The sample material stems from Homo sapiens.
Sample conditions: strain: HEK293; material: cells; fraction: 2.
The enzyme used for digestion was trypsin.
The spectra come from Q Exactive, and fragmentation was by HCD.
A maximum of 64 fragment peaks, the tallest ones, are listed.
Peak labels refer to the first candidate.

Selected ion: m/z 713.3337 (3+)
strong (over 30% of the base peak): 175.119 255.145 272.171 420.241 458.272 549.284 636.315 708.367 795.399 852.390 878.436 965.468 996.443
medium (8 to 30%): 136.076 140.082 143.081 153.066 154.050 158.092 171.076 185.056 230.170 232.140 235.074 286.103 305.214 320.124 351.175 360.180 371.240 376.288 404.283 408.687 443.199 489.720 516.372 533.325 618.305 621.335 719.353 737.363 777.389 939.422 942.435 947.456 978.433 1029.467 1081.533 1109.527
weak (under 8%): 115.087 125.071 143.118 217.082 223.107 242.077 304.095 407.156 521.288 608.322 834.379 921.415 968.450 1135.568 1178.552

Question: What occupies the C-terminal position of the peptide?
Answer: Arginine, R.

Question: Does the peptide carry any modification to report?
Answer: Yes, namely a TMTpro tag on the N-terminus and oxidation on M10.

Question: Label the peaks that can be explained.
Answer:
  175.119 y1
  272.171 y2
  371.240 y3
  458.272 y4
  621.335 y5
  708.367 y6
  795.399 y7
  942.435 y8
  1029.467 y9
  420.241 b1
  549.284 b2
  636.315 b3
  737.363 b4
  852.390 b5
  939.422 b6
  996.443 b7
  1109.527 b8
  158.092 y1-NH3
  255.145 y2-NH3
  777.389 y7-H2O
  878.436 y8-CH4SO
  965.468 y9-CH4SO
  1135.568 y11-CH4SO
  618.305 b3-H2O
  719.353 b4-H2O
  834.379 b5-H2O
  921.415 b6-H2O
  978.433 b7-H2O
  1178.552 b9-H2O
  521.288 a2
  608.322 a3
  968.450 a7
  1081.533 a8
  217.082 int(ES)
  235.074 int(SM[Oxidation])
  136.076 imm(Y)
  305.214 whole tag

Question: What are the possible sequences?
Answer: [TMTpro]-DESTDSGLSM[Oxidation]SSYSVPR, 0.99